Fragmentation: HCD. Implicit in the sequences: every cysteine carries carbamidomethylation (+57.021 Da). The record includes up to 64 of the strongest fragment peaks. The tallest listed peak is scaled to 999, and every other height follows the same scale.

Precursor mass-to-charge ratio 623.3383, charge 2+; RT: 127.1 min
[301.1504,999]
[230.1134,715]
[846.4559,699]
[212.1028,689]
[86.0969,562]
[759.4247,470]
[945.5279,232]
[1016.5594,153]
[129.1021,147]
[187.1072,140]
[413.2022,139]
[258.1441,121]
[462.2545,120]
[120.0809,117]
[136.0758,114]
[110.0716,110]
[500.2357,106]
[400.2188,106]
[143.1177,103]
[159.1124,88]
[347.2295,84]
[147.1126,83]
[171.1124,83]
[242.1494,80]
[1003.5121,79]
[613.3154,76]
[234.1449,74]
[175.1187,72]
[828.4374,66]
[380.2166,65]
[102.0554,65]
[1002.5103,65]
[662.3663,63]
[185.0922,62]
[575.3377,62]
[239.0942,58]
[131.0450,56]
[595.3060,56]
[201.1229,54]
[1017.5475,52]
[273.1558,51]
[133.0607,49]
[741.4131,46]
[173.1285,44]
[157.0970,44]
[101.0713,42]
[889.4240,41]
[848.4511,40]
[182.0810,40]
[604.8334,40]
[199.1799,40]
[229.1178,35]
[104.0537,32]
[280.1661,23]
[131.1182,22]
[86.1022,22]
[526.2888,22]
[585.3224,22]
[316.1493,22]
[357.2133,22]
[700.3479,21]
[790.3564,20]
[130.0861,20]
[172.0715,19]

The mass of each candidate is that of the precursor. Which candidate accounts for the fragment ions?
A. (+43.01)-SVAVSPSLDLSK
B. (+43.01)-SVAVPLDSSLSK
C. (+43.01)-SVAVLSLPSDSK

A.

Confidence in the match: confident
Fragment ions:
86.10,immonium L/I
129.10,y1-H2O
130.09,y1-NH3
131.05,b1
143.12,internal VA-CO
147.11,y1
157.10,internal SP-CO
159.11,internal VS-CO
171.11,internal VA
173.13,internal SL-CO
185.09,internal SP
187.11,internal VS
201.12,internal SL
212.10,b2-H2O
229.12,internal LD
230.11,b2
234.14,y2
258.14,internal AVS
273.16,a3
301.15,b3
316.15,internal SLD
347.23,y3
357.21,internal VAVS
380.22,y7²⁺
400.22,b4
413.20,internal PSLD
462.25,y4
526.29,internal PSLDL
575.34,y5
613.32,internal PSLDLS
662.37,y6
741.41,y7-H2O
759.42,y7
828.44,y8-H2O
846.46,y8
945.53,y9
1016.56,y10